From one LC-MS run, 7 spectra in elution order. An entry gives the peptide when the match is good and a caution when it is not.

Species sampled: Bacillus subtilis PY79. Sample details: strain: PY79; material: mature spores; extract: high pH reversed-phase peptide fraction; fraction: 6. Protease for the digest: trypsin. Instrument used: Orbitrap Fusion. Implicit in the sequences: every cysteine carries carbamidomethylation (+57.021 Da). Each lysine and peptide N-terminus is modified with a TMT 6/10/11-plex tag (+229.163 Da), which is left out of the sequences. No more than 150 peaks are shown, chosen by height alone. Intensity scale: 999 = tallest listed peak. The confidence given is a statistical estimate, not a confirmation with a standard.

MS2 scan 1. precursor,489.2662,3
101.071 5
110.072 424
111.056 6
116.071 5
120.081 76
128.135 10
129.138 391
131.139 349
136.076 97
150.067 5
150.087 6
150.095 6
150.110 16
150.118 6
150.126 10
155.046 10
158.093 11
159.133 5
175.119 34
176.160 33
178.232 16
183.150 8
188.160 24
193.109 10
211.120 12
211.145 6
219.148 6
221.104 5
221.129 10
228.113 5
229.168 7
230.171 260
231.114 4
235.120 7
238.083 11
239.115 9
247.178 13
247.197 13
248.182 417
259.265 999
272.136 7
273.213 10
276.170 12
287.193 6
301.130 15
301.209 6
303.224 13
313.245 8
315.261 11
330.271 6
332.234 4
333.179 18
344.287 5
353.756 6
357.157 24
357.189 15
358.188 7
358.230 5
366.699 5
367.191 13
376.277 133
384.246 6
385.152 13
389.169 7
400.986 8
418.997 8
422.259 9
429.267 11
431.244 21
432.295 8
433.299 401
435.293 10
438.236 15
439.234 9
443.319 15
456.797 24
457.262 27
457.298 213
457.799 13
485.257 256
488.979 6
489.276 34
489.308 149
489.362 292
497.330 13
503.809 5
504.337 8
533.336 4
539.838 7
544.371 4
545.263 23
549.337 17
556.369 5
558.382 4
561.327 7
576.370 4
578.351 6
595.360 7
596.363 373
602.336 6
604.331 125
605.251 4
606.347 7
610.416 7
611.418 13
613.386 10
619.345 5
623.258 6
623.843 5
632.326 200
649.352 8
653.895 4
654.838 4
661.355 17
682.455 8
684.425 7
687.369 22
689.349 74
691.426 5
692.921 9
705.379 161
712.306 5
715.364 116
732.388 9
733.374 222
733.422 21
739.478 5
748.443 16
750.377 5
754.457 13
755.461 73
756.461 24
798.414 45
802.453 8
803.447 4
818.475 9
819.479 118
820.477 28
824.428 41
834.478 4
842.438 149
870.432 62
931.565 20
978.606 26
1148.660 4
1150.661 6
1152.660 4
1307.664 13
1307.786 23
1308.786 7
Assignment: GN(-nh3)TFTHYGK
Confidence: 0.70
Measured neutral mass: 1464.777 Da
What each peak is: y_1 = 376.277, y_2 = 433.299, y_3 = 596.363, y_4 = 733.422, b_1 = 287.193, b_3 = 485.257, b_4 = 632.326, b_5 = 733.374, b_6 = 870.432, y_3-18 = 578.351, b_5-18 = 715.364, a_3 = 457.262, a_4 = 604.331, a_5 = 705.379, a_6 = 842.438, internal TH-28 = 211.120, internal TH-18 = 221.104, internal TH = 239.115, internal HY = 301.130, Imm-H = 110.072, Imm-F = 120.081, Imm-Y = 136.076, cleaved tag = 230.171, tag reporter = 128.135, tag reporter = 129.138, tag reporter = 131.139

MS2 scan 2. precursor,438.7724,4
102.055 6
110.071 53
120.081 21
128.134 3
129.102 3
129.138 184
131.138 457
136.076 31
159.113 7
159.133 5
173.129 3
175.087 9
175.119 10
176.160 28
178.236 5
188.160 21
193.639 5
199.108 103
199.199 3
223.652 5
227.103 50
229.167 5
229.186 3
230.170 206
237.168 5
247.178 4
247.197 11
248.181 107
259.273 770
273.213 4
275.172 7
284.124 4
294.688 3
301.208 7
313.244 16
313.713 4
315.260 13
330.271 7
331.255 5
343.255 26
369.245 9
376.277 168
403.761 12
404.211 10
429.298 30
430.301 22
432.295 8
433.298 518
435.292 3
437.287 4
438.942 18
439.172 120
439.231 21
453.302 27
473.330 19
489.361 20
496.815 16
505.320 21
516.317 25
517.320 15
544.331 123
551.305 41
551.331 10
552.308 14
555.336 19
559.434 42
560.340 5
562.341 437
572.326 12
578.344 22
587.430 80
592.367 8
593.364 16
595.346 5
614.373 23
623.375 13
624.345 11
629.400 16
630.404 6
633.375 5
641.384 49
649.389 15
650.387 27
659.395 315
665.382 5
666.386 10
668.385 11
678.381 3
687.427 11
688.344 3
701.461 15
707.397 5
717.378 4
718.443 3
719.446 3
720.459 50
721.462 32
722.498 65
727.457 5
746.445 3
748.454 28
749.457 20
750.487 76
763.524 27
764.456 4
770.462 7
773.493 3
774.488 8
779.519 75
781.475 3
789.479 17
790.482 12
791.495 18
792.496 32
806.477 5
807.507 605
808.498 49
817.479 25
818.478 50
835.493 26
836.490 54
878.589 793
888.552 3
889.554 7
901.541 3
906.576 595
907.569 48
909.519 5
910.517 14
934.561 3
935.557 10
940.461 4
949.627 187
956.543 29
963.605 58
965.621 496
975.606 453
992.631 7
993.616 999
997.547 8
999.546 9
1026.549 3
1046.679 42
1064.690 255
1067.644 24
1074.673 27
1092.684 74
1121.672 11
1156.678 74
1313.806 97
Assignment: KYGVSVPEGK via the M+1 peak
Confidence: 0.99
PTMs: only the fixed ones; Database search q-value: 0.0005; Source protein: Succinate--CoA ligase [ADP-forming] subunit beta (sucC, P80886); Organism: Bacillus subtilis; Measured neutral mass: 1751.060 Da (M+1 peak)
What each peak is: y_1 = 376.277, y_2 = 433.298, y_3 = 562.341, y_4 = 659.395, b_1 = 587.430, b_2 = 750.487, b_4 = 906.576, b_5 = 993.616, b_6 = 1092.684, y_3-18 = 544.331, y_4-18 = 641.384, b_4-17 = 889.554, b_5-18 = 975.606, b_6-18 = 1074.673, a_1 = 559.434, a_2 = 722.498, a_3 = 779.519, a_4 = 878.589, a_5 = 965.621, a_6 = 1064.690, internal PE-28 = 199.108, internal PE = 227.103, internal PEG = 284.124, Imm-E = 102.055, Imm-Y = 136.076, cleaved tag = 230.170, tag reporter = 128.134, tag reporter = 129.138, tag reporter = 131.138

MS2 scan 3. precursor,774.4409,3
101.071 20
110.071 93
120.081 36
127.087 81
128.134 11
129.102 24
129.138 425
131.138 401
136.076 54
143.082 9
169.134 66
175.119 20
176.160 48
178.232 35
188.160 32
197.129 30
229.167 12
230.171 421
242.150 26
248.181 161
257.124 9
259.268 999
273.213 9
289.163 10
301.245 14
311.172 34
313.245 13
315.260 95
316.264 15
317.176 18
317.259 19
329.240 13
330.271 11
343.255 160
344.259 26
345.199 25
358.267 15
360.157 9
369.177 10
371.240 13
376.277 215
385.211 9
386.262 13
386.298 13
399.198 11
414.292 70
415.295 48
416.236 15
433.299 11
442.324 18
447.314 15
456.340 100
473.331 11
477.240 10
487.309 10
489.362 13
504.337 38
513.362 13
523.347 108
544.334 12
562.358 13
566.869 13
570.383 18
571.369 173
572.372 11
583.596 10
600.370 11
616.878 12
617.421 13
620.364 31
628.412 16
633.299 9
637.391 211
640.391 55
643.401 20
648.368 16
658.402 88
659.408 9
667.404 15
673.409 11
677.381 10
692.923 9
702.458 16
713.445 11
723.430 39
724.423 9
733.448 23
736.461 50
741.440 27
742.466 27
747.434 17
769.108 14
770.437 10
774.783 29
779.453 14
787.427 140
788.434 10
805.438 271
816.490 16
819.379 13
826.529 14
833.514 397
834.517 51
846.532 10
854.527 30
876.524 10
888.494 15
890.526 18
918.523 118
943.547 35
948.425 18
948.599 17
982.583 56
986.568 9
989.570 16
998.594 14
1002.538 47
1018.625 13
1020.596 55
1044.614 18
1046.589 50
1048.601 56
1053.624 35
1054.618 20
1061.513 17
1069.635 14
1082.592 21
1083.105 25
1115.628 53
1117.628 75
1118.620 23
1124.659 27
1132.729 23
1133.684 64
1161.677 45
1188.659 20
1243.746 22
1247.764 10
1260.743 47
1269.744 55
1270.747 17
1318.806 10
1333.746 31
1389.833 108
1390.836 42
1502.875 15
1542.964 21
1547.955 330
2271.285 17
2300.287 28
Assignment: LITTN(deam)DNIHALAFYQK
Confidence: 0.75
Alternatives: LITTNDN(deam)IHALAFYQK (confidence 0.05)
Localization is not certain.
Measured neutral mass: 2320.301 Da
What each peak is, assuming the first: y_1 = 376.277, y_2 = 504.337, y_3 = 667.404, y_6 = 998.594, y_7 = 1069.635, b_1 = 343.255, b_2 = 456.340, b_6 = 888.494, b_7 = 1002.538, b_8 = 1115.628, y_1-18 = 358.267, y_2-17 = 487.309, a_1 = 315.260, Imm-Q = 101.071, Imm-H = 110.071, Imm-F = 120.081, Imm-Y = 136.076, cleaved tag = 230.171, tag reporter = 128.134, tag reporter = 129.138, tag reporter = 131.138, a_1 iso1 = 316.264, b_1 iso1 = 344.259

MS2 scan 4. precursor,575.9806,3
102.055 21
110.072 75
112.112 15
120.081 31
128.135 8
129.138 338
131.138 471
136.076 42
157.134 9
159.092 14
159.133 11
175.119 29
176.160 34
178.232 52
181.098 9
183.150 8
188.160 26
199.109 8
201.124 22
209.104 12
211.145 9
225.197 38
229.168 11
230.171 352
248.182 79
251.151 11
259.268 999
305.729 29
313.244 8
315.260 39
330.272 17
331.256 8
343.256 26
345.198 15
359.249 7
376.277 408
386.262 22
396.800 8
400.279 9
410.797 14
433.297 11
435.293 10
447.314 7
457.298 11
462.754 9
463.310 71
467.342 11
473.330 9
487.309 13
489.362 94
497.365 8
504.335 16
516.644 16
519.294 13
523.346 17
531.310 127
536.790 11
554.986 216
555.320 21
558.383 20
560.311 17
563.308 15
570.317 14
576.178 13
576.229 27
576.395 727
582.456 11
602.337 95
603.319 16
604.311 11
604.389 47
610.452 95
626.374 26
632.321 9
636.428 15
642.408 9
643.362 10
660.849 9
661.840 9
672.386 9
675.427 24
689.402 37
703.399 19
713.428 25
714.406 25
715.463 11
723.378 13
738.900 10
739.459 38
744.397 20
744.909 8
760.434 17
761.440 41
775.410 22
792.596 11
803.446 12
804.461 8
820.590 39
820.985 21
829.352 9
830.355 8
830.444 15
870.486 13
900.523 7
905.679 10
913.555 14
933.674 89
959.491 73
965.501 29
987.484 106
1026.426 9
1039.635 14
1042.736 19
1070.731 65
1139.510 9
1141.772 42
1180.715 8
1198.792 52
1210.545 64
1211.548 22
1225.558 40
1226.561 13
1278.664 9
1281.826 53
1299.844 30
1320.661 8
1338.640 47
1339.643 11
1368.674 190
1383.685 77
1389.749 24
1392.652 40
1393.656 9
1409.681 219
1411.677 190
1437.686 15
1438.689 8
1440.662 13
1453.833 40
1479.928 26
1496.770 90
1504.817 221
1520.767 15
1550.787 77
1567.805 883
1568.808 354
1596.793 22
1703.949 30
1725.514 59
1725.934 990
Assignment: LGCYLEIYSK and a sodium ion in place of a proton (+21.982 Da), position not fixed by the fragments
Confidence: 0.40
Measured neutral mass: 1724.920 Da
What each peak is: y_1 = 376.277, y_2 = 463.310, y_3 = 626.374, y_4 = 739.459, y_9 = 1383.685, b_1 = 343.256, b_2 = 400.279, b_3 = 560.311, b_4 = 723.378, b_6 = 987.484, y_1-17 = 359.249, a_1 = 315.260, a_6 = 959.491, p = 1725.934, Imm-Y = 136.076, cleaved tag = 230.171, tag reporter = 128.135, tag reporter = 129.138, tag reporter = 131.138

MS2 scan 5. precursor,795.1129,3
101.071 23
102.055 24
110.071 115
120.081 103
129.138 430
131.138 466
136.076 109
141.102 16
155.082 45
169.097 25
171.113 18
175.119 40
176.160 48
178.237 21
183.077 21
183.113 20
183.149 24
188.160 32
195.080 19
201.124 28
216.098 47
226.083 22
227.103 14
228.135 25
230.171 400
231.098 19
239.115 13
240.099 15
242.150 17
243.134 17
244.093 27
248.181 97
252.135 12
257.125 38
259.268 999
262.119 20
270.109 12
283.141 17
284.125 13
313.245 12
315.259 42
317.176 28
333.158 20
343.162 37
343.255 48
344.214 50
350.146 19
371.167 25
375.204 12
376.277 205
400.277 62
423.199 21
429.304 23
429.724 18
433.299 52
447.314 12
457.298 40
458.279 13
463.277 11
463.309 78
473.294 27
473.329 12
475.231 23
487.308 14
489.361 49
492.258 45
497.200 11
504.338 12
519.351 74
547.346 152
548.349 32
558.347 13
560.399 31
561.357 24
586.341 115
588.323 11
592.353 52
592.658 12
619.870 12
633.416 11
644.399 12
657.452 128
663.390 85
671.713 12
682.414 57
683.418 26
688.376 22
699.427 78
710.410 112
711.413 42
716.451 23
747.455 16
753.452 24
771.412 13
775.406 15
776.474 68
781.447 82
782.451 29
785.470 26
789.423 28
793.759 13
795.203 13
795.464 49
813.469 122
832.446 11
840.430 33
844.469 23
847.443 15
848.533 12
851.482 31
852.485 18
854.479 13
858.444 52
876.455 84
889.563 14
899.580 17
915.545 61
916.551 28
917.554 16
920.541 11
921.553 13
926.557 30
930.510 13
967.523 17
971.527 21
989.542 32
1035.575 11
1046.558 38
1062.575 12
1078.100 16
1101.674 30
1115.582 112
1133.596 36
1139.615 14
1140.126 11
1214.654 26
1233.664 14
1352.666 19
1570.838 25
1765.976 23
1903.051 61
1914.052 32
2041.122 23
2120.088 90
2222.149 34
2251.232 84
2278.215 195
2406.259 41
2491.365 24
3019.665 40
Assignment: IDETTSLGSVFNILAESK via the M+1 peak
Confidence: 0.98
PTMs: only the fixed ones; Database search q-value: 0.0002; Source protein: Flagellar biosynthesis protein FlhF (flhF, Q01960); Organism: Bacillus subtilis; Measured neutral mass: 2382.317 Da (M+1 peak)
What each peak is: y_1 = 376.277, y_2 = 463.309, y_3 = 592.353, y_4 = 663.390, y_5 = 776.474, y_6 = 889.563, b_1 = 343.255, b_2 = 458.279, b_4 = 688.376, b_5 = 789.423, b_6 = 876.455, b_7 = 989.542, b_8 = 1046.558, b_9 = 1133.596, b_5-18 = 771.412, b_6-18 = 858.444, b_7-18 = 971.527, b_9-18 = 1115.582, b_10-18 = 1214.654, a_1 = 315.259, Imm-E = 102.055, Imm-F = 120.081, cleaved tag = 230.171, tag reporter = 129.138, tag reporter = 131.138

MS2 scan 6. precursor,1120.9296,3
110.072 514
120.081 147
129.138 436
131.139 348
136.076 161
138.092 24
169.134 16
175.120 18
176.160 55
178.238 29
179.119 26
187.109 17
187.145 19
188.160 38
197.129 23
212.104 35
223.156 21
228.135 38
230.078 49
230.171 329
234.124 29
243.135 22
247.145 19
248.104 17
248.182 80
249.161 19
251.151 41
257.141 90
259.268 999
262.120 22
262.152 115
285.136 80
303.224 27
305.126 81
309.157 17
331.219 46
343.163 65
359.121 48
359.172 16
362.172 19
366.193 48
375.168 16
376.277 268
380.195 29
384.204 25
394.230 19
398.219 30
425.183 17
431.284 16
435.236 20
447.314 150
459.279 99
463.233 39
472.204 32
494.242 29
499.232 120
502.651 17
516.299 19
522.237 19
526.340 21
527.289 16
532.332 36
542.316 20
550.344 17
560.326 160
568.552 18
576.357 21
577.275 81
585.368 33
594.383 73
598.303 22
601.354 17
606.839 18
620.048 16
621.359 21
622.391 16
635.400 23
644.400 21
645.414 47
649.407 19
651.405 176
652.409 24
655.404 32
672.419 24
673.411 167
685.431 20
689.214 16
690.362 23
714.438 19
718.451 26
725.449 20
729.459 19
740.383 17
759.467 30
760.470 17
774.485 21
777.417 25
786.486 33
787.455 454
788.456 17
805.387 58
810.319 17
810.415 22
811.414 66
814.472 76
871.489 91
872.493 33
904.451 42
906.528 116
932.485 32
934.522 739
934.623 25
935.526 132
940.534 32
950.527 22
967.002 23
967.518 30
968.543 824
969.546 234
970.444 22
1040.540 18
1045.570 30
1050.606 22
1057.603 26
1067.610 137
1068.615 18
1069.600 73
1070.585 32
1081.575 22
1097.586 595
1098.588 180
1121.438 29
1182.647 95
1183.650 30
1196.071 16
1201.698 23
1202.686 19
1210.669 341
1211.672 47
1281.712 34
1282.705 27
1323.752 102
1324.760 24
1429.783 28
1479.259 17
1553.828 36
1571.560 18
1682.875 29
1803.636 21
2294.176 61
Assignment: TQTLNFYIIN(deam)DELHFVDVPGYGFAK
Confidence: 0.90
PTMs: deamidation on N10; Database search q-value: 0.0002; Source protein: Probable GTP-binding protein EngB (engB, P38424); Organism: Bacillus subtilis; Measured neutral mass: 3359.767 Da
What each peak is: y_1 = 376.277, y_2 = 447.314, y_3 = 594.383, y_4 = 651.405, y_5 = 814.472, y_6 = 871.489, y_7 = 968.543, y_8 = 1067.610, y_9 = 1182.647, y_10 = 1281.712, b_1 = 331.219, b_2 = 459.279, b_3 = 560.326, b_4 = 673.411, b_5 = 787.455, b_6 = 934.522, b_7 = 1097.586, b_8 = 1210.669, b_9 = 1323.752, b_14^2+ = 967.002, b_15^2+ = 1040.540, b_17 = 2294.176, b_3-18 = 542.316, b_4-18 = 655.404, a_1 = 303.224, a_2 = 431.284, a_3 = 532.332, a_4 = 645.414, a_6 = 906.528, internal VP-28 = 169.134, internal VP = 197.129, internal LH-28 = 223.156, internal LN = 228.135, internal NF-28 = 234.124, internal EL = 243.135, internal FV = 247.145, internal LH = 251.151, internal HF-28 = 257.141, internal NF = 262.120, internal HF = 285.136, internal FVD = 362.172, internal PGYG = 375.168, internal ELH = 380.195, internal HFV = 384.204, internal LHF = 398.219, internal NFY = 425.183, internal HFVD = 499.232, internal PGYGF = 522.237, Imm-H = 110.072, Imm-F = 120.081, Imm-Y = 136.076, cleaved tag = 230.171, tag reporter = 129.138, tag reporter = 131.139, y_4 iso1 = 652.409, b_5 iso1 = 788.456, y_6 iso1 = 872.493, b_6 iso1 = 935.526, y_7 iso1 = 969.546, y_8 iso1 = 1068.615, b_7 iso1 = 1098.588, y_9 iso1 = 1183.650, b_8 iso1 = 1211.672, y_10 iso1 = 1282.705, b_9 iso1 = 1324.760

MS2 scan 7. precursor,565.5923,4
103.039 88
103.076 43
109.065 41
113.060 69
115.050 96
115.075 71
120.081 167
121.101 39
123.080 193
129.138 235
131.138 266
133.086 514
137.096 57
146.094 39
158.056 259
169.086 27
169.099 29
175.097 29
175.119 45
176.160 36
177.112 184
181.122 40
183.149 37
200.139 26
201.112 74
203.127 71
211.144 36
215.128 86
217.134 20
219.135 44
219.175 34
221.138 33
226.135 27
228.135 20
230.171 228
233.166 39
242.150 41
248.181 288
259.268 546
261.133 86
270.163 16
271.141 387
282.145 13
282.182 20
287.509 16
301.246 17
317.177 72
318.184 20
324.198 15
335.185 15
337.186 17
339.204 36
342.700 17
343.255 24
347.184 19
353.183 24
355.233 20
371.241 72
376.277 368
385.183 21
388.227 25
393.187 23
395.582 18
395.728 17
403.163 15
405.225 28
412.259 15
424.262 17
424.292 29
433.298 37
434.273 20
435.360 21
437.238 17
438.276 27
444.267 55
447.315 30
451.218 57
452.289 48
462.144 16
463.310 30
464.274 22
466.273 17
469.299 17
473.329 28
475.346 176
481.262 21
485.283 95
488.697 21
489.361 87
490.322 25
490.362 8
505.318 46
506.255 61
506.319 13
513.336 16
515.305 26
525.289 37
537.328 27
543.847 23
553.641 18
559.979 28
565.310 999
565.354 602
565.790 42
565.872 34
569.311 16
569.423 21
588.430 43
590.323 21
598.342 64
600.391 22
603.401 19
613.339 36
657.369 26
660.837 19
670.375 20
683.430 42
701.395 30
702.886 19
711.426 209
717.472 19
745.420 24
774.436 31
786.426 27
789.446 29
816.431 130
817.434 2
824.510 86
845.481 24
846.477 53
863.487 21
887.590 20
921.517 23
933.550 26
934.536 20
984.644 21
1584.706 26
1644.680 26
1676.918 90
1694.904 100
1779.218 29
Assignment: VDPGLILFGLAESELVK via the M+1 peak
Confidence: 0.99
PTMs: only the fixed ones; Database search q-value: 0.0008; Source protein: 5-oxoprolinase subunit A (pxpA, P42963); Organism: Bacillus subtilis; Measured neutral mass: 2258.340 Da (M+1 peak)
What each peak is: y_1 = 376.277, y_2 = 475.346, y_3 = 588.430, y_4 = 717.472, y_6 = 933.550, b_2 = 444.267, b_4 = 598.342, b_5 = 711.426, b_6 = 824.510, a_1 = 301.246, a_5 = 683.430, Imm-F = 120.081, cleaved tag = 230.171, tag reporter = 129.138, tag reporter = 131.138